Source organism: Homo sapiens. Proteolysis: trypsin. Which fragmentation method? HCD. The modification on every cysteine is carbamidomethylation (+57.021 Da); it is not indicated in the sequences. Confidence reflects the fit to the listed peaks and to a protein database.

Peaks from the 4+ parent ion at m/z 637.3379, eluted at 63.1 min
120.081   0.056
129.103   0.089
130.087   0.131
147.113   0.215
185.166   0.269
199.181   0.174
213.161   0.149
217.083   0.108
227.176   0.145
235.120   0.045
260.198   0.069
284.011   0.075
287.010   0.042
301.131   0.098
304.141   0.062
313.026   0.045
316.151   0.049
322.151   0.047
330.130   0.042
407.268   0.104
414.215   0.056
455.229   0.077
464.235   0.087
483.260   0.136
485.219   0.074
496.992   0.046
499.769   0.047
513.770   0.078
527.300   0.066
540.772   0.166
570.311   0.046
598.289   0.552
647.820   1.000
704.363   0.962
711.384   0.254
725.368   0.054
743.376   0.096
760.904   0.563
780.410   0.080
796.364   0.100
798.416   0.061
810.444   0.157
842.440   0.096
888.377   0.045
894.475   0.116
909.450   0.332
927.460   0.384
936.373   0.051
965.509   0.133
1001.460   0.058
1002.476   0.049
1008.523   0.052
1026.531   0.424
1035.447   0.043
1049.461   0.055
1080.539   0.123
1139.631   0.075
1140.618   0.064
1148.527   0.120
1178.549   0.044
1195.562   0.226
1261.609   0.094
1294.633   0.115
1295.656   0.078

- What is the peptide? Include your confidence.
  - SPHYLLSEVILVDDASERDFLK 99%

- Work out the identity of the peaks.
  120.081 Imm-F
129.103 y1-H2O
130.087 y1-NH3
147.113 y1
185.166 internal VI-CO
199.181 internal LL-CO
213.161 internal VI
217.083 internal SE
227.176 internal LL
235.120 internal PH
260.198 y2
301.131 internal HY
304.141 b3-H2O
316.151 internal SEV
322.151 b3
330.130 internal VDD
407.268 y3
414.215 internal HYL
455.229 b8-H2O++
464.235 b8++
483.260 y8++
485.219 b4
513.770 b9++
527.300 internal HYLL
540.772 y9++
570.311 b10++
647.820 y11++
704.363 y12++
711.384 b6
760.904 y13++
780.410 b7-H2O
798.416 b7
810.444 y14++
894.475 y7
909.450 b8-H2O
927.460 b8
965.509 y8
1008.523 b9-H2O
1026.531 b9
1080.539 y9
1178.549 y10-NH3
1195.562 y10
1294.633 y11

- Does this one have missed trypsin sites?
  1, located after R18.